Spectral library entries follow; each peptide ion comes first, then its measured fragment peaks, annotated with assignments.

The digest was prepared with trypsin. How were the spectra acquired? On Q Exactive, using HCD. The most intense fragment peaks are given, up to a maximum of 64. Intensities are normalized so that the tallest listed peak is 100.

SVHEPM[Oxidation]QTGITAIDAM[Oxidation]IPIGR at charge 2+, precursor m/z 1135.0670
175.119 12 <y1>
232.141 5 <y2>
267.108 15 <internal HE>
306.156 8 <b3-18>
324.167 35 <b3>
358.210 6
369.178 6
394.171 7
425.210 10 <a4>
442.277 34 <y4>
444.208 7
453.209 82 <b4>
557.298 6
720.904 7
729.908 7
761.355 5 <b7-64>
773.433 21 <y7>
825.354 6 <b7>
876.971 7 <y17-64^2>
888.466 11 <y8>
908.968 18 <y17^2>
926.416 5
961.480 5
974.478 6
988.482 7
1001.541 7 <y9>
1010.020 17 <y19-64^2>
1032.036 8
1042.019 28 <y19^2>
1069.642 16
1071.072 15
1072.589 6 <y10>
1081.551 5
1083.567 5
1088.578 5
1094.054 7
1094.564 11
1096.506 6 <b10>
1102.557 5
1103.071 100 <parent-64^2>
1113.041 5
1116.580 7
1117.567 7
1125.532 6
1126.063 14 <parent-18^2>
1173.629 13 <y11>
1249.634 6
1293.707 6
1343.737 12 <y13>
1344.740 22
1432.704 5 <b14-64>
1444.788 7 <y14>
1463.737 11
1496.712 7 <b14>
1525.792 6
1526.779 6
1688.921 5
1752.932 34 <y17-64>
1763.872 5 <b17-64>
1816.932 43 <y17>
1827.863 8 <b17>
1945.991 6
1946.939 5
2064.100 5
How sure: very high, 99%

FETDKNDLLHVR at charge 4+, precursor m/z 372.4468
103.054 7
110.072 11 <imm. H>
120.081 100 <imm. F>
129.102 15
130.086 5
132.102 4
136.076 5
143.118 9
144.102 23
147.113 3
157.133 21
158.117 15
171.113 6
175.119 16 <y1>
185.092 3
185.128 20
186.091 3
201.124 4
203.139 4
206.127 13 <y3^2>
213.087 4
214.119 2
215.139 2
221.129 2
226.118 6
232.140 5
244.092 3
244.129 2 <internal DK>
249.123 11 <a2>
254.070 3
258.145 3
262.669 4 <y4^2>
274.187 13 <y2>
277.118 3 <b2>
286.165 10
319.212 3 <y5^2>
345.224 10
356.069 4
376.725 2 <y6^2>
404.224 4 <y10^3>
411.246 31 <y3>
433.748 2 <y7^2>
441.235 5
451.268 2
458.308 4
459.266 24
474.261 5
486.281 2
494.300 2
497.791 3 <y8^2>
516.310 3
524.330 14 <y4>
555.306 3 <y9^2>
558.335 42
571.320 19
572.315 4
574.252 2
595.343 3
629.373 27
637.416 3 <y5>
685.279 7
703.292 2
752.443 3 <y6>
866.489 3 <y7>
How sure: very high, 99%

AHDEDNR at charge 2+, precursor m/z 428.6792
63.686 12
63.690 4
63.692 3
63.695 2
70.066 3
72.029 2
73.048 2
74.061 2
75.000 3
84.082 8
91.058 19
96.773 4
96.779 4
98.985 65
110.072 20 <imm. H>
112.024 1
112.087 2 <imm. R-17>
123.854 1
129.103 5
130.050 2
130.086 2
136.062 3
136.087 5
138.067 2
147.113 2
149.045 7
158.964 6
166.061 13
167.055 16
175.119 8 <y1>
181.108 20 <a2>
190.743 1
192.077 17
196.010 2
197.054 1
201.697 1
208.953 47
209.103 49 <b2>
209.124 1
225.043 2
253.093 5
261.156 6
272.135 7 <y2-17>
283.142 4
289.162 43 <y2>
306.119 2 <b3-18>
318.922 11
319.762 1
324.131 8 <b3>
341.018 8
343.168 1
358.982 3
359.028 100
390.222 2
393.162 41 <y6^2>
399.233 2
404.188 2 <y3>
410.877 1
411.161 9
411.240 2
497.165 7 <internal HDED>
533.231 10 <y4>
568.197 6 <b5>
648.258 41 <y5>
How sure: very high, 99%